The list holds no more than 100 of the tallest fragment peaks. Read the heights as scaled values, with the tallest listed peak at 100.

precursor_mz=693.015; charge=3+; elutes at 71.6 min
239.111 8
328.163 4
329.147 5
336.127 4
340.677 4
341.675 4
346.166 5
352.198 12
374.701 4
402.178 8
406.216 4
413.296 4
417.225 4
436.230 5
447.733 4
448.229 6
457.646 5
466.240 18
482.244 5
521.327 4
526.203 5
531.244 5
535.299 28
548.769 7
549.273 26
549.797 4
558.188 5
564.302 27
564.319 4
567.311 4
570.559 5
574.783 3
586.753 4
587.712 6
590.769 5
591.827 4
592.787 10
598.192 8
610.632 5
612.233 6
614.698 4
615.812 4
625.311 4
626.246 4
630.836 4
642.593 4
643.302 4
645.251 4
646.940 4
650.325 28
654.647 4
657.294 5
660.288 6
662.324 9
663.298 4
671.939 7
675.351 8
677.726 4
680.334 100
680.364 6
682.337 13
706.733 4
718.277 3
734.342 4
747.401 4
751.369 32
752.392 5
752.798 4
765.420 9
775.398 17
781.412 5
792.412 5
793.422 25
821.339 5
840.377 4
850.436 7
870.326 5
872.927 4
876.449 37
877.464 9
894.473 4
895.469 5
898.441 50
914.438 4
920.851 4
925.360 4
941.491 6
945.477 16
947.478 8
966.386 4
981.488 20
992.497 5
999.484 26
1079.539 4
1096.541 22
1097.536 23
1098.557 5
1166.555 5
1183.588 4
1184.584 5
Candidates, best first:
#1 HTLNVDITSPTFTDVNFR (firm, 99%)
Bonds covered: 13 of 17 | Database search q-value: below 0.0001 | Precursor neutral mass: 2076.023 Da | Order not shown by the fragments: H1-T2, V5-D6, N16-R18
Peak assignments: 680.334 (b6), 898.441 (y7), 876.449 (b8-H2O), 751.369 (y6), 650.325 (y5), 535.299 (y4), 999.484 (y8), 793.422 (b7), 1097.536 (y9+i), 1096.541 (y9), 981.488 (b9), 466.240 (b4), 775.398 (b7-H2O), 352.198 (b3), 662.324 (b6-H2O), 765.420 (a7), 239.111 (b2), 548.769 (y9^2), 448.229 (b4-H2O), 329.147 (internal-NVD), 436.230 (y3), 1184.584 (y10+i), 482.244 (b9-H2O^2), 895.469 (b8+i), 1166.555 (y10-NH3), 894.473 (b8), 1183.588 (y10), 340.677 (b6^2), 447.733 (b8^2), 734.342 (y6-NH3), 663.298 (b6-NH3)

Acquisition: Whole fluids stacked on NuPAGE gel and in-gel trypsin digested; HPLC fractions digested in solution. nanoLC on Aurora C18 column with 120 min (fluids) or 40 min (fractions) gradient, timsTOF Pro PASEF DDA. Digestion: trypsin. The mass spectrometer used for acquisition was timsTOF Pro.